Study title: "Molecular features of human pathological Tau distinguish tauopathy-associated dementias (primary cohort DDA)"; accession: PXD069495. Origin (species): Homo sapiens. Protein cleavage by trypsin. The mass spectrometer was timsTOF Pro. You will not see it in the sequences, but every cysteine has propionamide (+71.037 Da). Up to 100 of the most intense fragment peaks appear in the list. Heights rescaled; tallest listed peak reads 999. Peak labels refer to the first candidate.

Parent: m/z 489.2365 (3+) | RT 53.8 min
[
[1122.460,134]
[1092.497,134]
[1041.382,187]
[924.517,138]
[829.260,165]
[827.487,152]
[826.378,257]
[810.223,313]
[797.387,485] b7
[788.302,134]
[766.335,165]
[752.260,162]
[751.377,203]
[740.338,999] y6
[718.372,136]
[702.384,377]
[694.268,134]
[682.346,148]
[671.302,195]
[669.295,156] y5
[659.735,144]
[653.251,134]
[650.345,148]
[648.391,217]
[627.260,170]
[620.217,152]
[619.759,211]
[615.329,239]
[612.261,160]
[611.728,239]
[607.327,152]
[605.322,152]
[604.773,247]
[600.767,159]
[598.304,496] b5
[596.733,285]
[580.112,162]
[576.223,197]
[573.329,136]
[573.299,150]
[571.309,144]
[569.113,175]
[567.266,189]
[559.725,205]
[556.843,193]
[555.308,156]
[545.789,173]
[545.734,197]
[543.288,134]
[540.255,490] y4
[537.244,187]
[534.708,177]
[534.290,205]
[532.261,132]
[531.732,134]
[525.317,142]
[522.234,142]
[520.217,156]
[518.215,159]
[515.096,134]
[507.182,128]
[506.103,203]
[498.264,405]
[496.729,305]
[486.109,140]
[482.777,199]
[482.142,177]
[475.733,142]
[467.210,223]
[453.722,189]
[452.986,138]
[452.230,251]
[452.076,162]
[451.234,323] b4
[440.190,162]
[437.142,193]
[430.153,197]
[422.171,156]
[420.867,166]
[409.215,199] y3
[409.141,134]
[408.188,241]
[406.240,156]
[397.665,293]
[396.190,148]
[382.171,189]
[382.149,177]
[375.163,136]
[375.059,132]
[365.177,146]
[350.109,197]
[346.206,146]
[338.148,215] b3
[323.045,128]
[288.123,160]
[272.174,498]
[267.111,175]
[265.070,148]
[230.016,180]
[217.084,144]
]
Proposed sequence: AHELFQAEMFSR
Conf.: very high
Modified residues: none | Theoretical neutral mass: 1464.6820 Da | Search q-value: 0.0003 | From protein: Nesprin-1 (SYNE1, Q8NF91) | Location: 7496-7507 | Measured neutral mass: 1464.688 Da